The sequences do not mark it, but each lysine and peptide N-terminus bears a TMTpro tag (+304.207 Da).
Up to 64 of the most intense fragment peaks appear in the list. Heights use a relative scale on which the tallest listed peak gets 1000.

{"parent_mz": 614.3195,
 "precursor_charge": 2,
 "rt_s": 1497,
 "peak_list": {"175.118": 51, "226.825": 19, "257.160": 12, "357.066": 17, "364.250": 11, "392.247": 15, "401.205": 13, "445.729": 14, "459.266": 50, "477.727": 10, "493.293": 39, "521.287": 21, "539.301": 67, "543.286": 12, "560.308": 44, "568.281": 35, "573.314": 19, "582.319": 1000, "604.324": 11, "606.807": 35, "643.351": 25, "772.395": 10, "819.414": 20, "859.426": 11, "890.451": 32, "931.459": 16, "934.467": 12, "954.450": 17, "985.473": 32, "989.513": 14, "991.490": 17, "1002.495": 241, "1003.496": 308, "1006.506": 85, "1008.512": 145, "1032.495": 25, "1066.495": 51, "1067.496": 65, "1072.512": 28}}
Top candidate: SEM[+15.9949]TNAVR - very likely
Mods: oxidation on M3
Mass error: -0.4 ppm
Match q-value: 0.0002
From protein: Uncharacterized protein (Bd0161, Q6MRC7)
Taxon: Bdellovibrio bacteriovorus
Order not shown by the fragments: N5-A6
What each peak is:
- 582.319: p-CH4SO²⁺
- 175.118: y1
- 459.266: y4
- 560.308: y5
- 493.293: a2
- 890.451: b6-CH4SO
- 643.351: y6-CH4SO
- 521.287: b2
- 819.414: b5-CH4SO
- 954.450: b6
- 392.247: b1
- 989.513: b7-CH4SO
- 257.160: y2-NH3
- 543.286: y5-NH3
- 604.324: b3-CH4SO
- 364.250: a1
- 772.395: y7-CH4SO

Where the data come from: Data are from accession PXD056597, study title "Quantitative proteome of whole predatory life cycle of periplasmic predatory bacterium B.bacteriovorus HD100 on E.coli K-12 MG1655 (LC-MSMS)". Taxon: Bdellovibrio bacteriovorus HD100. The sample: strain: HD100 and K-12 MG1655; material: cell pellet; genotype: wild type; medium: Ca/HEPES buffer. Protein cleavage by trypsin. Spectra were acquired on Orbitrap Fusion Lumos.